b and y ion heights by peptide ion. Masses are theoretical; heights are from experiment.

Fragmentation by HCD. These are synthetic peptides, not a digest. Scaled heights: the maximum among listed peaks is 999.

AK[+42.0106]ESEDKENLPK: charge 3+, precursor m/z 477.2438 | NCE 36
147.1128 280 y1
242.1499 340 b2
244.1656 999 y2
357.2496 80 y3
364.7187 50 y6^2
371.1925 50 b3
422.2322 80 y7^2
471.2926 80 y4
530.2695 130 y9^2
594.7908 80 y10^2
600.3351 150 y5
679.8436 50 y11^2
728.4301 90 y6
843.4570 100 y7
959.4316 10 b8
972.4996 20 y8
1059.5317 80 y9

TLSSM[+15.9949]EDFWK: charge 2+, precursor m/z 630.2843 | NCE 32
147.1128 160 y1
215.1390 559 b2
302.1711 60 b3
333.1921 220 y2
436.1864 50 y6^2
479.7024 60 y7^2
480.2605 170 y3
523.2184 20 y8^2
595.2875 90 y4
724.3301 130 y5
871.3655 120 y6
958.3975 210 y7
1045.4296 999 y8
1158.5135 20 y9

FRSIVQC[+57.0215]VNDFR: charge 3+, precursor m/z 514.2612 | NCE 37
175.1190 220 y1
276.1323 10 y4^2
304.1768 60 b2
322.1874 999 y2
366.2136 20 b6^2
391.2088 150 b3
437.2143 80 y3
504.2929 509 b4
551.2573 450 y4
603.3613 480 b5
650.3256 270 y5
731.4199 250 b6
810.3563 230 y6
891.4506 90 b7
938.4149 50 y7

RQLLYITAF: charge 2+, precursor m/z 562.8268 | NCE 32
166.0863 819 y1
237.1234 430 y2
256.1712 30 b4^2
337.7029 40 b5^2
338.1711 60 y3
398.2510 50 b3
444.7687 150 b7^2
511.3351 509 b4
674.3984 999 b5
787.4825 619 b6
888.5302 559 b7
959.5673 270 b8

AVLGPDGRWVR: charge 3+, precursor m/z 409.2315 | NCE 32
171.1128 200 b2
175.1190 170 y1
274.1874 20 y2
337.1983 539 y5^2
394.7117 20 y6^2
443.2381 120 y7^2
460.2667 50 y3
471.7488 539 y8^2
528.2909 999 y9^2
577.8251 30 y10^2
673.3893 20 y5
788.4162 10 y6